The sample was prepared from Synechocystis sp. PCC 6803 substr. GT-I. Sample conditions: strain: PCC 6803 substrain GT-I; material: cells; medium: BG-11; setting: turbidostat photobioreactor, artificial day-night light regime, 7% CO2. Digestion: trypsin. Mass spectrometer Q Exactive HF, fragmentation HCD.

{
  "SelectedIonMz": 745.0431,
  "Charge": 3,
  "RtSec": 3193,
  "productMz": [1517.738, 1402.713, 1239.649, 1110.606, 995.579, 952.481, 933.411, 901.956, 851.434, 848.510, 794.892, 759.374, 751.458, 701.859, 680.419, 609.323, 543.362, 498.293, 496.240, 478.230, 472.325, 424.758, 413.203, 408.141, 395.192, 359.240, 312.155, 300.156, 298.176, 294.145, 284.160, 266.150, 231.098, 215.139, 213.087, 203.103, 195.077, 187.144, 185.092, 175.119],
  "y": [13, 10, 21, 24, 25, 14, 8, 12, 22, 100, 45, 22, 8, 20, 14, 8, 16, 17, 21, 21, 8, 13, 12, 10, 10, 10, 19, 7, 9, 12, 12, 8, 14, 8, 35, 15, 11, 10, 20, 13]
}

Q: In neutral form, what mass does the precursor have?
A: 2232.107 Da; that is (m/z − 1.00728) times 3.

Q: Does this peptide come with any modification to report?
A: No, nothing to report.

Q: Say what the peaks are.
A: 175.119 = y1 +R, 359.240 = y3 +AI, 472.325 = y4 +L, 543.362 = y5 +A, 680.419 = y6 +H, 751.458 = y7 +A, 848.510 = y8 +P, 424.758 = y8 2+, 995.579 = y9 +F, 498.293 = y9 2+, 1110.606 = y10 +D, 1239.649 = y11 +E, 1402.713 = y12 +Y, 701.859 = y12 2+, 1517.738 = y13 +D, 759.374 = y13 2+, 794.892 = y14 2+ +A, 851.434 = y15 2+ +L, 901.956 = y16 2+ +T, 952.481 = y17 2+ +T, 231.098 = b2 +ET, 213.087 = b2-H2O, 312.155 = b3-H2O, 413.203 = b4-H2O, 203.103 = a2, 187.144 = int TL-CO, 215.139 = int TL, 300.156 = int LAD, 408.141 = int DYE

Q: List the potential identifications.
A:
  ETVTTLADYEDFPAHALAIR [99%]

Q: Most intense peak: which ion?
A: Assignment for m/z 848.510: y8, i.e. the last 8 residues (PAHALAIR), charge 1+.